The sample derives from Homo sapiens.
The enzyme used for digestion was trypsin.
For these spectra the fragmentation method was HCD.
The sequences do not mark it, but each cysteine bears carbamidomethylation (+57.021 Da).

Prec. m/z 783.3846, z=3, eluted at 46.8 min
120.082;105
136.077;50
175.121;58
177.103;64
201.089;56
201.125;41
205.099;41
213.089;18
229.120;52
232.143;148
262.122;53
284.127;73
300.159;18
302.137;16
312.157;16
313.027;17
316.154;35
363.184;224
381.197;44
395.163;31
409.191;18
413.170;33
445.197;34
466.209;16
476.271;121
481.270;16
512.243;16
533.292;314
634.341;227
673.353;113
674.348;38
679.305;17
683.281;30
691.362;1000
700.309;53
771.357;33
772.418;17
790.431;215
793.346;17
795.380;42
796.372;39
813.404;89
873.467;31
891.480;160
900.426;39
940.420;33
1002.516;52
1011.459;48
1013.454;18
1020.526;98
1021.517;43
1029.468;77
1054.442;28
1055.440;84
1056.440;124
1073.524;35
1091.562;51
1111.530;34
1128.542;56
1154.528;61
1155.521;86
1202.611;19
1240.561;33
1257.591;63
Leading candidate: QEHAAYISEVEAETVGTGIMGR
Est. probability: 99%
Other candidates: none
Modified residues: none; Elemental formula: C99H158N28O36S; Calculated mass: 2347.1114 Da; Mass error: +8.7 ppm; Protein: Type II inositol 1,4,5-trisphosphate 5-phosphatase (INPP5B, P32019); Species: Homo sapiens; Neutral mass: 2347.132 Da; Stretches of unproven order: Q1-A4, A5-Y6
Annotated peaks: 691.362 (y7); 533.292 (y5); 634.341 (y6); 363.184 (y3); 790.431 (y8); 891.480 (y9); 232.143 (y2); 476.271 (y4); 673.353 (y7-H2O); 1020.526 (y10); 813.404 (b7); 1029.468 (b9); 284.127 (internal AET-H2O); 1257.591 (b11); 175.121 (y1); 1128.542 (b10); 201.089 (internal EA); 700.309 (b6); 1002.516 (y10-H2O); 229.120 (internal EV); 1091.562 (y11); 136.077 (imm. Y); 1011.459 (b9-H2O); 795.380 (b7-H2O); 201.125 (internal IS); 796.372 (b7-NH3); 900.426 (b8); 316.154 (internal SEV); 445.197 (internal SEVE); 1240.561 (b11-NH3); 873.467 (y9-H2O); 683.281 (b6-NH3); 300.159 (internal VEA); 772.418 (y8-H2O); 466.209 (b4); 302.137 (internal AET)